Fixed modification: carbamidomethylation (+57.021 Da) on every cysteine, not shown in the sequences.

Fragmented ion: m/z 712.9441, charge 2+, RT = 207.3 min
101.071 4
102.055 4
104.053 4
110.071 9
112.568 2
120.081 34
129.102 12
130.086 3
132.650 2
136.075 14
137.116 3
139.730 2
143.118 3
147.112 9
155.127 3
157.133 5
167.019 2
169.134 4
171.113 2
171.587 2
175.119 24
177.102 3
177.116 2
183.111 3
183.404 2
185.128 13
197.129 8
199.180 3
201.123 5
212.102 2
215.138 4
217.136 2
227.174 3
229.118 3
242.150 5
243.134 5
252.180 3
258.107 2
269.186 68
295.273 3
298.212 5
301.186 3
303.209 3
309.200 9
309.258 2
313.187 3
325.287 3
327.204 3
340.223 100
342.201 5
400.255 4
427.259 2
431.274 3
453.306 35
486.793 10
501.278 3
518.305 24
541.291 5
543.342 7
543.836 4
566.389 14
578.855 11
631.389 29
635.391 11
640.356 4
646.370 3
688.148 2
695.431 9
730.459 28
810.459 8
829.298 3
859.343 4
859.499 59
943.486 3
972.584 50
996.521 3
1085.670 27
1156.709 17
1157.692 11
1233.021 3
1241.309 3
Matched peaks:
y1: 175.119
y2: 303.209
y3: 431.274
y4: 518.305
y5: 631.389
y6: 730.459
y7: 859.499
y8: 972.584
y8(2+): 486.793
y9: 1085.670
y9(2+): 543.342
y10: 1156.709
y10(2+): 578.855
y11(2+): 635.391
b2: 269.186
b3: 340.223
b4: 453.306
b5: 566.389
b6: 695.431
y4-NH3: 501.278
internal IA-CO: 157.133
internal LS-H2O: 183.111
internal IA: 185.128
internal LL-CO: 199.180
internal LS: 201.123
internal LE-CO: 215.138
internal LL: 227.174
internal EV: 229.118
internal LE: 243.134
internal IAL: 298.212
internal LEV: 342.201
imm. Q: 101.071
imm. E: 102.055
Match: [+42.0106]-LIALLEVLSQKR
Conf.: high
Modifications: acetylation on the N-terminus
Molecular formula: C65H117N17O18
Measured neutral mass: 1423.874 Da

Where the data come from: The sample was sourced from Homo sapiens. Experimental condition: material: prostate tissue, formalin-fixed paraffin-embedded; method: Super-SILAC spike-in standard, SAX fractionation, Q Exactive; extract: whole cell protein extract, FASP digest. Protease used: trypsin. Spectra were acquired by HCD fragmentation.